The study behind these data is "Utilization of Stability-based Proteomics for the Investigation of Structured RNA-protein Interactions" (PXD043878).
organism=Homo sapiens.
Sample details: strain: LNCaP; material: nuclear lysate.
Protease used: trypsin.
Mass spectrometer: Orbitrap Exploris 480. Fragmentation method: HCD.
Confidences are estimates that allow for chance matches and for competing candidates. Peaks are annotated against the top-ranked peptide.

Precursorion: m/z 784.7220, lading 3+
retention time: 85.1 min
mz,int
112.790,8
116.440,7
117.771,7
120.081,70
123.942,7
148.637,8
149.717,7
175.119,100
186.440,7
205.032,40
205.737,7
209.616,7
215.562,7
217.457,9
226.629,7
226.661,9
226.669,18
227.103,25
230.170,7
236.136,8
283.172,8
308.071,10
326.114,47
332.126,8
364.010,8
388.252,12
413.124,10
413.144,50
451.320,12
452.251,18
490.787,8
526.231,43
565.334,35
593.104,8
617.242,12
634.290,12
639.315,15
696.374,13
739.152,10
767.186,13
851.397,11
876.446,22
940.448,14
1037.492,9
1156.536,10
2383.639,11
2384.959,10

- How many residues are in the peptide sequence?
  The peptide has 17 residues.

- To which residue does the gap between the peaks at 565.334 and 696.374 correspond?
  The difference is 131.040, which corresponds to methionine (M), residue mass 131.040.

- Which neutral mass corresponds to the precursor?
  The value is 2351.144 Da, the product of (m/z − 1.00728) and 3.

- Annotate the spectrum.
  175.119 [y1], 120.081 [imm F], 413.144 [y3], 326.114 [y2], 526.231 [y4], 565.334 [b2], 227.103 [int PE], 876.446 [b5-64], 452.251 [b1], 639.315 [y5], 940.448 [b5], 696.374 [b3], 1156.536 [b7-18]

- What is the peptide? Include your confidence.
  (tmtpro)-M(ox)LMEDFSLSPEIILSC(triox)R
Reliability: 0.90

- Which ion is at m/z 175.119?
  At m/z 175.119 the ion is y1, which denotes the last residue (R), charge 1+.

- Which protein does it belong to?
  Golgi apparatus protein 1 (GLG1, Q92896), residues 429 to 445.

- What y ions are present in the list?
  y1, y2, y3, y4 and y5.